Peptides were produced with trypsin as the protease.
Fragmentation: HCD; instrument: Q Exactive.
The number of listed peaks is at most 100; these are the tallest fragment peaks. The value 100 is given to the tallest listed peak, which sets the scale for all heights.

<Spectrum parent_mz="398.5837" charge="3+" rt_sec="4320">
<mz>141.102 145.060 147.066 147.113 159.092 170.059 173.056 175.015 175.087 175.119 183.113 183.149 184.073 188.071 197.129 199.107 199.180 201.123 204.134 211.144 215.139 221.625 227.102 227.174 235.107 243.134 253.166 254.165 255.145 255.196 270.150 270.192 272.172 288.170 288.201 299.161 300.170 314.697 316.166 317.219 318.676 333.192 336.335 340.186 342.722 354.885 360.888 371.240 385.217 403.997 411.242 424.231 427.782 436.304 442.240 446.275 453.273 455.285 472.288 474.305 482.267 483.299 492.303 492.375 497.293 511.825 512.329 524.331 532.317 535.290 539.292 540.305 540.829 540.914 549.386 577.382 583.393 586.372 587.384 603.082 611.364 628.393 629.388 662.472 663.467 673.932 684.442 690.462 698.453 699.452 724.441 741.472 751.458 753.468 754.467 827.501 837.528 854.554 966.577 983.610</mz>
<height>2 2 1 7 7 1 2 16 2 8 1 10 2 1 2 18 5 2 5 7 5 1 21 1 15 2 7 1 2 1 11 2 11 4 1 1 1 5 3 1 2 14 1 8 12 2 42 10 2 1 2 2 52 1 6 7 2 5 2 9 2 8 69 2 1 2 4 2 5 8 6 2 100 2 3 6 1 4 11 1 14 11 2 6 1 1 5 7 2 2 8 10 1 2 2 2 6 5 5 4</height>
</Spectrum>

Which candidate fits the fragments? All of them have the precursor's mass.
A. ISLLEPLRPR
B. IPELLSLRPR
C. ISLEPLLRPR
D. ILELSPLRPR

B
Compare the matched b and y ions: 4 for A, 13 for B, 5 for C and 4 for D.

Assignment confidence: 0.99
Peak annotations:
* 175.119 = y(1)
* 183.113 = internal-LS-H2O
* 183.149 = a(2)
* 199.107 = internal-PE-CO
* 199.180 = internal-LL-CO
* 201.123 = internal-LS
* 211.144 = b(2)
* 215.139 = internal-EL-CO
* 227.102 = internal-PE
* 227.174 = internal-LL
* 243.134 = internal-EL
* 255.145 = y(2)-NH3
* 270.192 = internal-LR
* 272.172 = y(2)
* 314.697 = y(5)^2
* 340.186 = b(3)
* 360.888 = y(9)^3
* 371.240 = y(6)^2
* 411.242 = y(3)-NH3
* 427.782 = y(7)^2
* 453.273 = b(4)
* 483.299 = y(8)-H2O^2
* 492.303 = y(8)^2
* 524.331 = y(4)-NH3
* 532.317 = y(9)-NH3^2
* 540.305 = internal-PELLS
* 540.829 = y(9)^2
* 611.364 = y(5)-NH3
* 628.393 = y(5)
* 724.441 = y(6)-NH3
* 741.472 = y(6)
* 837.528 = y(7)-NH3
* 854.554 = y(7)
* 966.577 = y(8)-NH3